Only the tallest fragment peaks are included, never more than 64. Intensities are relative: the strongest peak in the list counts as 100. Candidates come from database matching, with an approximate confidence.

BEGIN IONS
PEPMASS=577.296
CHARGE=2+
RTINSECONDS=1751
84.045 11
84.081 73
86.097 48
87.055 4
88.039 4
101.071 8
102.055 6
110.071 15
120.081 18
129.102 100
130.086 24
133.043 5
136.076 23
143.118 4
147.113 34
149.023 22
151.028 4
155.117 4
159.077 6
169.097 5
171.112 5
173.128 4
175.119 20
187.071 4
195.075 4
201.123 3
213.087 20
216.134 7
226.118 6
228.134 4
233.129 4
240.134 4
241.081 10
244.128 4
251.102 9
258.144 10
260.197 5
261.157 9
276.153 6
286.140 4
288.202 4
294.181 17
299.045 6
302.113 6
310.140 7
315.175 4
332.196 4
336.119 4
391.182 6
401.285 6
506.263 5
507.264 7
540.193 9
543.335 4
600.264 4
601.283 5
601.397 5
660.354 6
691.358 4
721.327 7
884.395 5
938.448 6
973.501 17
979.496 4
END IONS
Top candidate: SKYDGLVDEK - 90%
Elemental formula: C50H80N12O19; Calculated mass: 1152.5663 Da; Explained intensity: 52%; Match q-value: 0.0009; Protein match: PDZ_6 domain-containing protein (A0A5K4F0P7); Location: 28-37; Organism: Schistosoma mansoni; Order not shown by the fragments: S1-K2, Y3-D4, G5-V7
What each peak is: imm E-H2O (84.045); imm K-NH3 (84.081); imm L/I (86.097); imm D (88.039); imm E (102.055); y1-H2O (129.102); y1-NH3 (130.086); imm Y (136.076); y1 (147.113); b2 (216.134); y2-H2O (258.144); y2 (276.153); int DGL (286.140); int YDG (336.119); y3 (391.182); y6 (660.354); y8 (938.448)

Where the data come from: Organism of origin: Schistosoma mansoni. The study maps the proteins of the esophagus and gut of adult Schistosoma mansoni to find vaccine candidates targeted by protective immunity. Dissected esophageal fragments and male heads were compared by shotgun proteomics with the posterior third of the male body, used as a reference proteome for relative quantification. Recorded for this sample: material: male head; time: adult, 45 days after mouse infection; sex: male. The digest was prepared with trypsin.